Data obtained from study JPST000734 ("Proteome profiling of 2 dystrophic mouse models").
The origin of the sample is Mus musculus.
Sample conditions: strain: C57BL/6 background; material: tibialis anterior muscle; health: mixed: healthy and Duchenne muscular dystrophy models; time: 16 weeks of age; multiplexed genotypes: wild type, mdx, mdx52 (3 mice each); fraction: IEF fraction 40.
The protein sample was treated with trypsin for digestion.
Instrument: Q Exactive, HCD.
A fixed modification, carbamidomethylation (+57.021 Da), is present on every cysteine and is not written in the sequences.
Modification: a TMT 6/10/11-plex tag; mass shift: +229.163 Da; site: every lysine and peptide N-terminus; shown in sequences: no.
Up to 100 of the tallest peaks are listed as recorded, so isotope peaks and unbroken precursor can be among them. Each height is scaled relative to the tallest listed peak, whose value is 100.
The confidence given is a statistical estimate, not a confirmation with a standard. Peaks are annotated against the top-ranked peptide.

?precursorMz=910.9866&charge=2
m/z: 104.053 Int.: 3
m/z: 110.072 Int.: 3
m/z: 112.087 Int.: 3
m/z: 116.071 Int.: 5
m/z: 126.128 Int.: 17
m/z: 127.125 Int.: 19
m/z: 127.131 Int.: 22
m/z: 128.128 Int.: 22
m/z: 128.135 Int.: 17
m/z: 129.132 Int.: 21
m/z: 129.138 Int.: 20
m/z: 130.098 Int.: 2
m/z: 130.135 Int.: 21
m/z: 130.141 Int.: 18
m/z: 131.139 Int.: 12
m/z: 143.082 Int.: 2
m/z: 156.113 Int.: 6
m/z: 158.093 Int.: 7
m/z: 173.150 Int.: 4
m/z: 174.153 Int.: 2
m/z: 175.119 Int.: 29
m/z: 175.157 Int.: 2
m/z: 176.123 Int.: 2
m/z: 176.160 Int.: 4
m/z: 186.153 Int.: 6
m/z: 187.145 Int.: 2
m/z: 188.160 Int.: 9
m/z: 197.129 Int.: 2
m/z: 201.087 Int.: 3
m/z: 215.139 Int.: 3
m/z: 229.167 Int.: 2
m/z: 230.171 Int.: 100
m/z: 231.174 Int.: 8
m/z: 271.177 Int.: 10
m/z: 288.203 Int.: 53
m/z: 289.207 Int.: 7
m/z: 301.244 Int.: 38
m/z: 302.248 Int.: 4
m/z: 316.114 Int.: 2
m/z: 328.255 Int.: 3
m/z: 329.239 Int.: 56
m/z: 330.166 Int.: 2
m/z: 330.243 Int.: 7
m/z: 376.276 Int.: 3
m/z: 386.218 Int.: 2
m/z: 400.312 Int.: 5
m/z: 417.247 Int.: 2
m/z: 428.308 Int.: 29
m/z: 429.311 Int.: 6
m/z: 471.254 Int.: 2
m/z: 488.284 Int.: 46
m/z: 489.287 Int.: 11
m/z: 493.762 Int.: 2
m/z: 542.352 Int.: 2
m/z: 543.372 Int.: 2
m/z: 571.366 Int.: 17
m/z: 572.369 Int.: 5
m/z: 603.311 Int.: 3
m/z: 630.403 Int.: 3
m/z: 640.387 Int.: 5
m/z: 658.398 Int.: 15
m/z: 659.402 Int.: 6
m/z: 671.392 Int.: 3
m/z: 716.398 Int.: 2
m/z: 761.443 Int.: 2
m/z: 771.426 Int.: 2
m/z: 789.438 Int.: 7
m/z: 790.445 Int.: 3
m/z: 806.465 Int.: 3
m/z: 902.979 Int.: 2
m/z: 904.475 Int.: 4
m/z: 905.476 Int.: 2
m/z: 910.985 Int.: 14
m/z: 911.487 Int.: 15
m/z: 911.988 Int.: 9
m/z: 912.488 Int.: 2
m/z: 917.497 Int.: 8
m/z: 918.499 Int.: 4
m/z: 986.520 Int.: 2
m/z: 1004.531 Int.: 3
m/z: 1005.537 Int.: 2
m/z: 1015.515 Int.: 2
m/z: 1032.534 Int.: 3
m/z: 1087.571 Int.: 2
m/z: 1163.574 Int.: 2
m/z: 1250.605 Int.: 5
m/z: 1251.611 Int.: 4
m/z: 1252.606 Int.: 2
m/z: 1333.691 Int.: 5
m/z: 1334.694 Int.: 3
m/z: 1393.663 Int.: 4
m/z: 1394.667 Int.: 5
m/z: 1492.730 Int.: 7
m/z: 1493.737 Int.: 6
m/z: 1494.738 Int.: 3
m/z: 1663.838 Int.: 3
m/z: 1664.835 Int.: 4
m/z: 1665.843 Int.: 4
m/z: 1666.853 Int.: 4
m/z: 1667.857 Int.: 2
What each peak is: 175.119 y1, 288.203 y2, 417.247 y3, 488.284 y4, 603.311 y5, 716.398 y6, 904.475 y8, 1032.534 y9, 1163.574 y10, 1393.663 y12, 1492.730 y13, 329.239 b1, 428.308 b2, 658.398 b4, 789.438 b5, 917.497 b6, 1004.531 b7, 1333.691 b10, 158.093 y1-NH3, 271.177 y2-NH3, 471.254 y4-NH3, 1015.515 y9-NH3, 640.387 b4-H2O, 771.426 b5-H2O, 986.520 b7-H2O, 1087.571 b8-H2O, 301.244 a1, 400.312 a2, 630.403 a4, 761.443 a5, 910.985 p^2+, 187.145 int. TL-CO, 197.129 int. TL-H2O, 201.087 int. AE, 215.139 int. TL, 316.114 int. DAE, 330.166 int. VET, 104.053 imm M, 112.087 imm R-NH3, 230.171 cleaved tag, 126.128 reporter, 127.125 reporter, 127.131 reporter, 128.128 reporter, 128.135 reporter, 129.132 reporter, 129.138 reporter, 130.135 reporter, 130.141 reporter, 131.139 reporter, 176.123 y1 isotope, 231.174 cleaved tag isotope, 289.207 y2 isotope, 302.248 a1 isotope, 330.243 b1 isotope, 429.311 b2 isotope, 489.287 y4 isotope, 659.402 b4 isotope, 790.445 b5 isotope, 905.476 y8 isotope, 911.487 p^2+ isotope, 911.988 p^2+ 2nd isotope, 912.488 p^2+ 3rd isotope, 918.499 b6 isotope, 1005.537 b7 isotope, 1334.694 b10 isotope, 1394.667 y12 isotope, 1493.737 y13 isotope, 1494.738 y13 2nd isotope
Sequence: VVETMQSTLDAEIR
Estimated confidence: almost certain
Competing matches: n/a
PTMs: only the fixed ones
Elemental formula: C74[13C]4H134N19[15N]O27S
Monoisotopic mass: 1819.9553 Da
Precursor mass error: +1.9 ppm
Intensity explained: 87%
Cleavages seen: 12 of 13
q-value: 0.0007
Protein match: Myosin-8 (Myh8, P13542)
Position in protein: 1596-1609
Taxon: Mus musculus
Measured neutral mass: 1819.959 Da
Order taken from the database: E3-T4